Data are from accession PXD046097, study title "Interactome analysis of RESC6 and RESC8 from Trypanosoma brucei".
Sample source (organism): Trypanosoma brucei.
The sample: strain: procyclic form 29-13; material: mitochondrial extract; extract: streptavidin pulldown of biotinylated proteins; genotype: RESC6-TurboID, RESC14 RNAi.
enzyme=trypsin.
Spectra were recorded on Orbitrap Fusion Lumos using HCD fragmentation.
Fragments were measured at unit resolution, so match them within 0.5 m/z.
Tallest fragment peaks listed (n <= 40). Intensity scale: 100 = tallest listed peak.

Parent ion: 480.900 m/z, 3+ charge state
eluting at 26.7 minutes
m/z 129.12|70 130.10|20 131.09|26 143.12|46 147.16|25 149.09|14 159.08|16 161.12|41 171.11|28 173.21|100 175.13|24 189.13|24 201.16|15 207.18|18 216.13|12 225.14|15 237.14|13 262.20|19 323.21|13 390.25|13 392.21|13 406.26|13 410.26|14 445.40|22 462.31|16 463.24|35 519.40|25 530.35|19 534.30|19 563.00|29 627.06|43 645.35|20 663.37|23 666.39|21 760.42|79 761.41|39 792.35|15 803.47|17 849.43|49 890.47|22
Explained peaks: 147.16: y1 +K, 262.20: y2 +D, 390.25: y3 +K, 666.39: y5 +FE, 803.47: y6 +H, 890.47: y7 +S, 563.00: y9++ +SF, 627.06: y11++ +GA, 189.13: b2 +ST, 129.12: y1-H2O, 171.11: b2-H2O, 161.12: a2, 519.40: y4 or y8++
Peptide matches:
  STGASFSHFEKDK (0.99)
Mods: none | Calculated monoisotopic mass: 1439.6681 Da | Matched intensity: 35% | Bonds covered: 8 of 12 | From protein: Mitochondrial processing peptidase alpha subunit, putative (Tb11.02.1480, Q386B6) | Taxon: Trypanosoma brucei | Residues whose order the peaks leave open: S1-T2, G3-A4, S5-F6, F9-E10